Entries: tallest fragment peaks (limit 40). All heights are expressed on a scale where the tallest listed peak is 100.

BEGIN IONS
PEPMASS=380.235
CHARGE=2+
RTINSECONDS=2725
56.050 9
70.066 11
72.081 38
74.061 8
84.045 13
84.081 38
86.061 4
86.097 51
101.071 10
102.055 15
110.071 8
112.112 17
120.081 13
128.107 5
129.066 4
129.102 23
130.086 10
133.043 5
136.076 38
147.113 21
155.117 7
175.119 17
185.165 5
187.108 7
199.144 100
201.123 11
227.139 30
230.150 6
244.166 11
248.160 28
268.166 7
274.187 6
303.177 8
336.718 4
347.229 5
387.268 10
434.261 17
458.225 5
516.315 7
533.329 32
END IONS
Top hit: (+26)-SLVSVTK
Posterior probability: 85%
Modifications: an acetaldehyde adduct on the N-terminus
Theoretical neutral mass: 758.4538 Da
Backbone bonds with an ion: 5 of 6
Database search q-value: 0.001
Neutral mass: 758.455 Da
Order not fixed by the main ion series: S1-L2
Assigned peaks:
| m/z | ion |
|---|---|
| 72.081 | immonium V |
| 74.061 | immonium T |
| 84.081 | immonium K-NH3 |
| 86.061 | a1 |
| 86.097 | immonium L/I |
| 129.102 | y1-H2O |
| 130.086 | y1-NH3 |
| 147.113 | y1 |
| 187.108 | internal VS |
| 199.144 | a2 |
| 201.123 | internal VT |
| 227.139 | b2 |
| 230.150 | y2-H2O |
| 248.160 | y2 |
| 347.229 | y3 |
| 434.261 | y4 |
| 533.329 | y5 |

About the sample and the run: Sample origin: Homo sapiens. The enzyme used for digestion was trypsin. The spectra come from Q Exactive Plus, and fragmentation was by HCD.